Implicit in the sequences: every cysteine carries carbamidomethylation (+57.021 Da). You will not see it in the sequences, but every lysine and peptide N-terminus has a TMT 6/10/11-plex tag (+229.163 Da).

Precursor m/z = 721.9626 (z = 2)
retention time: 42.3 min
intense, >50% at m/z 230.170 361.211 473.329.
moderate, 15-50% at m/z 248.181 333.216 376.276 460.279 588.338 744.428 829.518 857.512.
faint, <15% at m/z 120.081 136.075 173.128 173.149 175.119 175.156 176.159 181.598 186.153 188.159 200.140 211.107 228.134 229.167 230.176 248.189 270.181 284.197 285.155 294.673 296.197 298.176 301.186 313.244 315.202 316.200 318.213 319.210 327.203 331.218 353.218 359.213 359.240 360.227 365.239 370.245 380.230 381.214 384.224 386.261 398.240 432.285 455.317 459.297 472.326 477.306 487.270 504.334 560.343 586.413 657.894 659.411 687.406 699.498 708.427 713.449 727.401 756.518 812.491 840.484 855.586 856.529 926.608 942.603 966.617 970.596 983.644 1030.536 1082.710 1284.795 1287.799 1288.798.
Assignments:
y1: 376.276
y2: 473.329
y3: 586.413
y4: 699.498
y5: 756.518
y6: 855.586
y7: 983.644
y8: 1082.710
b1: 361.211
b2: 460.279
b3: 588.338
b4: 687.406
b5: 744.428
b6: 857.512
b7: 970.596
y2-H2O: 455.317
y7-NH3: 966.617
b5-NH3: 727.401
b6-NH3: 840.484
a1: 333.216
a2: 432.285
a3: 560.343
a4: 659.411
a6: 829.518
a7: 942.603
precursor-NH3 2+: 713.449
int(VQ-CO): 200.140
int(VQ): 228.134
int(VGL): 270.181
int(GLL): 284.197
int(QVG): 285.155
int(VQV): 327.203
int(VQVG): 384.224
int(QVGL): 398.240
tag ion: 230.170
Proposed peptide: MVQVGLLPK
Estimated probability: 0.99
Other possibilities: none
Modified residues: only the fixed ones
Chemical formula: C61[13C]8H121N13[15N]2O15S
Monoisotopic mass: 1441.9096 Da
Matched intensity: 83%
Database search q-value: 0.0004
Residues the ladder does not order: none

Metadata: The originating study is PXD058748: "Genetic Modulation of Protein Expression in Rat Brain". In terms of species, the sample is from Rattus norvegicus. Sample details: material: whole brain. The protein sample was treated with trypsin for digestion. Note that the data were acquired on Orbitrap Fusion with HCD fragmentation.